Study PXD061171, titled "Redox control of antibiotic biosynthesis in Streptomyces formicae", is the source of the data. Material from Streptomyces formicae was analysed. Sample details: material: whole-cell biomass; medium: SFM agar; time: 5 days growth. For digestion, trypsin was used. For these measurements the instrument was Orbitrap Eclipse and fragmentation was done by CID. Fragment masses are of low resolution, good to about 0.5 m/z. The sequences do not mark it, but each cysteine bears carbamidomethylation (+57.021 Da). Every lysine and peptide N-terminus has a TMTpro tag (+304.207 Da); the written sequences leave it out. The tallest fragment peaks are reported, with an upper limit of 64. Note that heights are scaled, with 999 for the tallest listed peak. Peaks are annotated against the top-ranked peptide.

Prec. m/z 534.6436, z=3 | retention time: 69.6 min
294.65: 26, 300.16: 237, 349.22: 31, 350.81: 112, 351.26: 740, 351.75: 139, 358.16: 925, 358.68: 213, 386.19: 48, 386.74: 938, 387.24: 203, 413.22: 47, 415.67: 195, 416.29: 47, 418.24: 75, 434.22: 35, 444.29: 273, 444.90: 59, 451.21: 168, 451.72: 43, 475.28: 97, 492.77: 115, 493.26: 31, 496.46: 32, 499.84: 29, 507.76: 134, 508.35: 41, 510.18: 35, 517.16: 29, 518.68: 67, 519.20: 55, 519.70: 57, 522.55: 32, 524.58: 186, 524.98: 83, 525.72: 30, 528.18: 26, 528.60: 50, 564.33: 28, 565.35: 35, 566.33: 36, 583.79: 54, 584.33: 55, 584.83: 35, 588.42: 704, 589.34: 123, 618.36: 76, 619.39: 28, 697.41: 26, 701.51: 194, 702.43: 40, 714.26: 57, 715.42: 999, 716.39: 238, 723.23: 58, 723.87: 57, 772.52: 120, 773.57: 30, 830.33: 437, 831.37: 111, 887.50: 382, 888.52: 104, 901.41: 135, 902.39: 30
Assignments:
418.24	y3 +NER
618.36	y5 +SI
715.42	y6 +P
358.16	y6 2+
830.33	y7 +D
415.67	y7 2+
901.41	y8 +A
451.21	y8 2+
507.76	y9 2+ +L
564.33	y10 2+ +I
475.28	b2 +AV
588.42	b3 +I
701.51	b4 +L
351.26	b4 2+
772.52	b5 +A
386.74	b5 2+
887.50	b6 +D
444.29	b6 2+
492.77	b7 2+ +P
589.34	b3 M+1
619.39	y5 M+1
702.43	b4 M+1
716.39	y6 M+1
773.57	b5 M+1
831.37	y7 M+1
888.52	b6 M+1
902.39	y8 M+1
Sequence: AVILADPSINER 0.99
Modifications: only the fixed ones | Share of listed intensity explained: 75% | Cleavages seen: 7 of 11 | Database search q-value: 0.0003 | Source protein: Transcriptional regulator, XRE family (KY5_3755c, A0A291QBD1) | Taxon: Streptomyces formicae | Measured neutral mass: 1600.909 Da | Order not fixed by the main ion series: A1-V2, S8-I9, N10-R12